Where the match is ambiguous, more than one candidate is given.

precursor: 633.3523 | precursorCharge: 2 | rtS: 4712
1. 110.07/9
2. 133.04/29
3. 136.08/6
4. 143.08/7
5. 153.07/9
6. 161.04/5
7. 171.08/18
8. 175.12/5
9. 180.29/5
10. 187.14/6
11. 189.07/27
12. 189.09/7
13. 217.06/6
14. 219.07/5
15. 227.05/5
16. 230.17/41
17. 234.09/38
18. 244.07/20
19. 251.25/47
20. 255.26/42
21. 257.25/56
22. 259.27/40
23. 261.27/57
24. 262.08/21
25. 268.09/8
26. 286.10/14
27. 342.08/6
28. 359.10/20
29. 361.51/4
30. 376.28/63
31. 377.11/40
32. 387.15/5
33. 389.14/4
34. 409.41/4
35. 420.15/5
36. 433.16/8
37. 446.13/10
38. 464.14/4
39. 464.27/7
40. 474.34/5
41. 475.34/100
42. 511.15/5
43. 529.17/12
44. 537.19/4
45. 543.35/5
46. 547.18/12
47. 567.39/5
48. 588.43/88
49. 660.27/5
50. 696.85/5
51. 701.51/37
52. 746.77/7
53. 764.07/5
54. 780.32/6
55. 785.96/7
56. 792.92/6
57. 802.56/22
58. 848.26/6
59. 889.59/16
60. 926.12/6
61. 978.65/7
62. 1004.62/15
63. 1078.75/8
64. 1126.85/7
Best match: C(+57.02)TDSTIIVK(+229.16) [very strong, 99%]
Modifications: carbamidomethylation on C1 and a TMT 6/10/11-plex tag on K9
Molecular formula: C51[13C]4H97N12[15N]O18S
Error: +0.1 ppm
Matched intensity: 54%
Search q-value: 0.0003
Protein match: Adenylyl cyclase-associated protein (MGAL_10B040903, A0A8B6D2D4)
Organism: Mytilus galloprovincialis
Neutral mass: 1264.690 Da
Residues whose order the peaks leave open: C1-T2
Assignments:
475.34	y_2
588.43	y_3
376.28	y_1
230.17	whole tag
377.11	b_3
234.09	a_2
701.51	y_4
133.04	a_1
802.56	y_5
262.08	b_2
359.10	b_3-H2O
244.07	b_2-H2O
171.08	internal ST-H2O
889.59	y_6
1004.62	y_7
547.18	b_5-H2O
446.13	b_4-H2O
189.09	internal ST
660.27	b_6-H2O
464.14	b_4

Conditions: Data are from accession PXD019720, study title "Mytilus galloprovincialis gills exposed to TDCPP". Taxonomy: Mytilus galloprovincialis. Experimental condition: run type: fraction series; material: gills; mixed conditions: control, solvent control (acetone) and TDCPP 10 µg/L at 7 and 28 days; extract: high pH reversed-phase peptide fraction; fraction: fraction 2. Enzyme: trypsin. Acquisition was done on LTQ Orbitrap Elite.